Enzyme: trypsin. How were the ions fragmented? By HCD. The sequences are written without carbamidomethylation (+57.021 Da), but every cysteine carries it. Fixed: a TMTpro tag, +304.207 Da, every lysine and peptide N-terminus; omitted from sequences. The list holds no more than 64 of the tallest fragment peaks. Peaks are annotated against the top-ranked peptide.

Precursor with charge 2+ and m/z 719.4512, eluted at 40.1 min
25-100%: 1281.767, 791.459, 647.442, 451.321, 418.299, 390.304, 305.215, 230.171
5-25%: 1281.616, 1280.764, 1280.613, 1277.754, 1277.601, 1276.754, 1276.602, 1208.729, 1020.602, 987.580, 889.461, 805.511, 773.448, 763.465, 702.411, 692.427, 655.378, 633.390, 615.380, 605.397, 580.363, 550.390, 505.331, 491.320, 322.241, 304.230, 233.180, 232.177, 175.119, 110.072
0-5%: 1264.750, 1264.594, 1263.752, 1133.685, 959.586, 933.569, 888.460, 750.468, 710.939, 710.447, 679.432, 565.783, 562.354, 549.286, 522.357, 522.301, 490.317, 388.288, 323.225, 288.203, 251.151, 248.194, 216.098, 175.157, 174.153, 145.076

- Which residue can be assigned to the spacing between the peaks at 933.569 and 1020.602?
  Gap of 87.033 observed, consistent with residue mass 87.032 for serine (S).

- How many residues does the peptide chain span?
  It contains 8 residues.

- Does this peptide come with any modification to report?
  Negative.

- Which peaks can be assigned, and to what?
  451.321 y1, 550.390 y2, 647.442 y3, 805.511 y5, 933.569 y6, 1020.602 y7, 418.299 b1, 505.331 b2, 633.390 b3, 791.459 b5, 987.580 b7, 615.380 b3-H2O, 702.411 b4-H2O, 773.448 b5-H2O, 390.304 a1, 605.397 a3, 763.465 a5, 959.586 a7, 710.447 p-H2O++, 710.939 p-NH3++, 216.098 internal-SQ, 305.215 whole tag

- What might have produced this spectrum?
  ISQSAPVK
Certainty: 99%

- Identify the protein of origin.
  Transcriptional coactivator YAP1 (YAP1, P46937, Homo sapiens), residues 273 to 280.

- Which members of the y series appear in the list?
  y1, y2, y3, y5, y6 and y7.

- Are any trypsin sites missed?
  No.

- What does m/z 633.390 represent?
  m/z 633.390 corresponds to b3, i.e. the first 3 residues (ISQ), charge 1+.